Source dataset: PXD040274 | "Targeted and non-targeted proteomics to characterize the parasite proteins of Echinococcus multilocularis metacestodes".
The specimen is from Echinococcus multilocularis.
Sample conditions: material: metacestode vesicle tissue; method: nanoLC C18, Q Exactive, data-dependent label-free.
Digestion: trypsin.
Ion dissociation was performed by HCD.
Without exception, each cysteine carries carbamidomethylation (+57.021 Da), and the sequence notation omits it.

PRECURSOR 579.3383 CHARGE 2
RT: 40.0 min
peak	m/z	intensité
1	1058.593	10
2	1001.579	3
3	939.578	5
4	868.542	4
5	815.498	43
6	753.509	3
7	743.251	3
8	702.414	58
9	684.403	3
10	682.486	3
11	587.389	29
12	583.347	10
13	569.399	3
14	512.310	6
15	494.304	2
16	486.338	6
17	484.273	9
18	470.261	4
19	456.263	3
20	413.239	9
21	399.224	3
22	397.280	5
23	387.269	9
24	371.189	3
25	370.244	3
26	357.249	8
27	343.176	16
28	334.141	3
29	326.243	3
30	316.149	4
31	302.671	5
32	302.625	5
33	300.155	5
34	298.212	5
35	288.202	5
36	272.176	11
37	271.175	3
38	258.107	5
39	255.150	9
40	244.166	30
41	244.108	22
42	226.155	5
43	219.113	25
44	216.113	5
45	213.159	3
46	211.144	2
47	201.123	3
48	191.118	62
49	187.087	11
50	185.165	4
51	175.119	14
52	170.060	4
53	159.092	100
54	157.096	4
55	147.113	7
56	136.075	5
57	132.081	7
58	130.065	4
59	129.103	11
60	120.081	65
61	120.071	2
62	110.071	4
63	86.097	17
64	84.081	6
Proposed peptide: VGWLDTVVLR (confidence 0.99)
PTMs: none | Error: +1.4 ppm | Explained intensity: 50% | Organism: Echinococcus multilocularis | Order not shown by the fragments: none
Assignments: 86.097 [L/I immonium]; 129.103 [a2]; 157.096 [b2]; 159.092 [W immonium]; 175.119 [y1]; 185.165 [internal VL-CO]; 201.123 [internal TV]; 213.159 [internal VL]; 216.113 [internal GW-CO]; 244.108 [internal GW]; 271.175 [y2-NH3]; 288.202 [y2]; 316.149 [internal DTV]; 343.176 [b3]; 370.244 [y3-NH3]; 387.269 [y3]; 456.263 [b4]; 486.338 [y4]; 587.389 [y5]; 684.403 [y6-H2O]; 702.414 [y6]; 815.498 [y7]; 1001.579 [y8]; 1058.593 [y9]